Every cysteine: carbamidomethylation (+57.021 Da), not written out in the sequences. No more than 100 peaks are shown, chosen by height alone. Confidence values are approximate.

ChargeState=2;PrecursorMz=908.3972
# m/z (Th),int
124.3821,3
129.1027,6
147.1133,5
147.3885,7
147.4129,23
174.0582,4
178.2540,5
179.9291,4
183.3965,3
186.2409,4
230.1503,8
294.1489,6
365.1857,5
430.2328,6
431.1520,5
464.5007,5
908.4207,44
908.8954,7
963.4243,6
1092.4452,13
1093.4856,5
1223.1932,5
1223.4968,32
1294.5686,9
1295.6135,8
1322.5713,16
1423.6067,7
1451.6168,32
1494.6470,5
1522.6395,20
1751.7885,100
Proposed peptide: AEQAERYDEMVEAM[Oxidation]K (secure)
Mods: oxidation on M14 | Elemental formula: C74H118N20O29S2 | Theoretical neutral mass: 1814.7815 Da | Mass error: -0.9 ppm | Peptide ends: one end was not made by the enzyme
Labelled peaks:
129.1027  y(1)-H2O+
147.1133  y(1)+
230.1503  y(2)-CH4SO+
294.1489  y(2)+
365.1857  y(3)+
430.2328  y(4)-CH4SO+
963.4243  b(8)+
1223.4968  b(10)+
1294.5686  a(11)+
1322.5713  b(11)+
1451.6168  b(12)+
1494.6470  a(13)+
1522.6395  b(13)+

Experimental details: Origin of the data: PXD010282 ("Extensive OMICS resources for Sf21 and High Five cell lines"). Species listed for the study: Spodoptera frugiperda and Trichoplusia ni. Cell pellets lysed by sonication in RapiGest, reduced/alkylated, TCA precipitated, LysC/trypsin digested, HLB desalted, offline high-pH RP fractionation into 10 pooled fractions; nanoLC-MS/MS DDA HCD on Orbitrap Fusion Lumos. Sample conditions: strain: High Five; material: cells; extract: tryptic peptides, high pH reversed-phase prefractionated; method: MaxQuant Andromeda peak list, HCD FTMS. Proteins were proteolysed with trypsin. Fragments with a clear isotope pattern were recalculated as singly charged ions.